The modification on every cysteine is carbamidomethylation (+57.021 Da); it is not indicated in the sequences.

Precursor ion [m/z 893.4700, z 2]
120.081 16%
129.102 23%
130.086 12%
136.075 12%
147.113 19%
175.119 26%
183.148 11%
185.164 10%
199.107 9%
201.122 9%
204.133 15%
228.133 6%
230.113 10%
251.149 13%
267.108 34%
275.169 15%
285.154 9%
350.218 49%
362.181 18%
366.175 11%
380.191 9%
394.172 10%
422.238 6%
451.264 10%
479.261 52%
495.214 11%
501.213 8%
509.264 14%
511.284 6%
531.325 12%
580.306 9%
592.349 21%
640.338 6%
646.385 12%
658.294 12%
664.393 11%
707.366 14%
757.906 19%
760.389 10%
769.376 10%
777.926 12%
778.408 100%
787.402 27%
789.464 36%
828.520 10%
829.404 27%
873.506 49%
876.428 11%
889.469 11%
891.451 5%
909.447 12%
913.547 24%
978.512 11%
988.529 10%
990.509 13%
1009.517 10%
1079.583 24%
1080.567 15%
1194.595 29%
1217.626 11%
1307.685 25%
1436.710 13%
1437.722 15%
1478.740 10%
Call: IVHELN(+0.98)TTVPTASFAGK - 0.99
PTMs: deamidation on N6 | Calculated mass: 1784.9309 Da | Protein's organism: Homo sapiens | Measured neutral mass: 1784.925 Da | Residues whose order the peaks leave open: I1-V2, T8-V9, P10-T11
Fragment matches: 778.408 [y8], 479.261 [b4], 350.218 [b3], 267.108 [HE internal], 1194.595 [y12], 787.402 [y15^2+], 1307.685 [y13], 1079.583 [y11], 129.102 [y1-H2O], 592.349 [b5], 147.113 [y1], 362.181 [HEL-H2O internal], 120.081 [F immonium], 1437.722 [y14 isotope], 204.133 [y2], 275.169 [y3], 707.366 [b6], 509.264 [y5], 990.509 [b9-H2O], 1436.710 [y14], 130.086 [y1-NH3], 978.512 [y10], 366.175 [VHE internal], 760.389 [y8-H2O], 185.164 [a2], 451.264 [a4], 580.306 [y6], 201.122 [TV internal], 380.191 [HEL internal], 199.107 [PT internal], 422.238 [y4], 891.451 [b8-H2O]

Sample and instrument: The sample analysed here came from Homo sapiens. Experimental condition: run type: fraction series; strain: HEK293; material: cells; dose: 250 µg peptide; fraction: 04. Protease: trypsin. Fragmentation by HCD.